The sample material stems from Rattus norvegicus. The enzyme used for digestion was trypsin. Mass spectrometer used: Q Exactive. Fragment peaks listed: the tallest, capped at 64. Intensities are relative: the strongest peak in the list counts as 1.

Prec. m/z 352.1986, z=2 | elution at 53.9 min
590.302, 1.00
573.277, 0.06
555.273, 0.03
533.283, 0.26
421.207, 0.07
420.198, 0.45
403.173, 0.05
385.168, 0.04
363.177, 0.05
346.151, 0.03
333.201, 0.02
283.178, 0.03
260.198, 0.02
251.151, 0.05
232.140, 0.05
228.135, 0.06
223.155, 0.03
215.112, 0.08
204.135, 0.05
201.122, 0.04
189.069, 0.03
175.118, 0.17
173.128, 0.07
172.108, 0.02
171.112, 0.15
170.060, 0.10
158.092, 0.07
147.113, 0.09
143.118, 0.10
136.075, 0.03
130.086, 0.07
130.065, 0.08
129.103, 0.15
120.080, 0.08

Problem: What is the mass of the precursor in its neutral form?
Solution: (m/z − 1.00728) × 2 = 702.383 Da.

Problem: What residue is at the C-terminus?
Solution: That is arginine (R).

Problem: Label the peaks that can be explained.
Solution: 143.118 a(2); 158.092 y(1)-NH3; 171.112 b(2); 175.118 y(1); 189.069 internal-GM; 215.112 y(2)-NH3; 232.140 y(2); 346.151 y(3)-NH3; 363.177 y(3); 403.173 y(4)-NH3; 420.198 y(4); 533.283 y(5); 573.277 y(6)-NH3; 590.302 y(6)

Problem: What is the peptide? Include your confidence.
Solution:
  IGLGMGR | 99%

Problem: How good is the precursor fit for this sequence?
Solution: From the calculated m/z, 352.1996, an error of -2.9 ppm follows.

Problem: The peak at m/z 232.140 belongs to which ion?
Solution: m/z 232.140 = y(2); the last 2 residues (GR), charge 1+.